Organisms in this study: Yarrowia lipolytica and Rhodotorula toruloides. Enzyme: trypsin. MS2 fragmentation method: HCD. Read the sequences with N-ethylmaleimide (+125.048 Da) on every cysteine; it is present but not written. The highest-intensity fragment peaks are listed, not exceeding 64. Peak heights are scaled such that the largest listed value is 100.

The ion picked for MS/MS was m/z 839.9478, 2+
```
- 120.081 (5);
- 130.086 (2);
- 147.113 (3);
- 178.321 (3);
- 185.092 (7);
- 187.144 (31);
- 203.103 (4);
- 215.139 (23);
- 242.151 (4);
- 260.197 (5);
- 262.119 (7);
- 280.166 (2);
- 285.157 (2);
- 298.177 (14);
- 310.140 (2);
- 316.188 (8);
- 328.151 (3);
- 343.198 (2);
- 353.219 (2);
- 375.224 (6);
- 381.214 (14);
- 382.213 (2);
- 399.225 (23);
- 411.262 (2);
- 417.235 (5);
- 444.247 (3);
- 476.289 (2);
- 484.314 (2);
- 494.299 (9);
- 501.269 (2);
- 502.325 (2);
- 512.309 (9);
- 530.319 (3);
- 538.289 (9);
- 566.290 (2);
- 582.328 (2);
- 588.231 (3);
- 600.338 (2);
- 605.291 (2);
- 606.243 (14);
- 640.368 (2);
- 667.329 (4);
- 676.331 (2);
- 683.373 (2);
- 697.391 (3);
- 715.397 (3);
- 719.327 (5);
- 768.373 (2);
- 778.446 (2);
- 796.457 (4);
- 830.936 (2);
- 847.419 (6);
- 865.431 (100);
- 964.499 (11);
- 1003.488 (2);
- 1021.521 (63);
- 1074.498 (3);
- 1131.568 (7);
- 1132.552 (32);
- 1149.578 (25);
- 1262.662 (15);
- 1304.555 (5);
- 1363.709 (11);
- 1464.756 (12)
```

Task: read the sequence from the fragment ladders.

The neutral mass is 1677.881 Da for the 2+ precursor at m/z 839.9478.

Starting from water plus a proton (19.018), the y series reads from the C-terminus:
y1 147.113: +128.095 = K
y2 260.197: +113.084 = L/I
y3 375.224: +115.027 = D
y4 538.289: +163.065 = Y
y5 667.329: +129.040 = E
y6 768.373: +101.044 = T
y7 865.431: +97.058 = P
y8 964.499: +99.068 = V
y9 1021.521: +57.022 = G
y10 1149.578: +128.057 = Q
y11 1262.662: +113.084 = L/I
y12 1363.709: +101.047 = T
y13 1464.756: +101.047 = T
Interval from the last y ion to the full peptide (MH+): 214.13 = perhaps L/I + T (order unknown)

The b series is read from the N-terminus and starts from a proton (1.007):
b2 215.139: +214.132 = perhaps L/I + T (order unknown)
b3 316.188: +101.049 = T
b4 417.235: +101.047 = T
b5 530.319: +113.084 = L/I
b7 715.397: +185.078 = perhaps A + N, or G + Q (order unknown)

That gives [214.132]TTLQGVPTEYDLK; these steps do not settle the rest. Read L as L or I.

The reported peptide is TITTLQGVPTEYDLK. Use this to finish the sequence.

TI weighs 214.132, for the gap of 214.132.
Peptide mass: 1677.883 Da (calculated).

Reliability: 99%
Peak annotations: y1 147.113, y2 260.197, y3 375.224, y4 538.289, y5 667.329, y6 768.373, y7 865.431, y8 964.499, y9 1021.521, y10 1149.578, y11 1262.662, y12 1363.709, y13 1464.756, b2 215.139, b3 316.188, b4 417.235, b5 530.319, b7 715.397, y1-NH3 130.086, y7-H2O 847.419, y10-H2O 1131.568, y10-NH3 1132.552, y10-H2O²⁺ 566.290, b3-H2O 298.177, b4-H2O 399.225, b5-H2O 512.309, b6-H2O 640.368, b7-H2O 697.391, b8-H2O 796.457, a2 187.144, a5 502.325, p-H2O²⁺ 830.936, internal-TT-H2O 185.092, internal-TT 203.103, internal-LQ 242.151, internal-QGV 285.157, internal-PTE-H2O 310.140, internal-PTE 328.151, internal-TLQ 343.198, internal-TTLQ 444.247, internal-PTEYD 606.243, internal-PTEYDL 719.327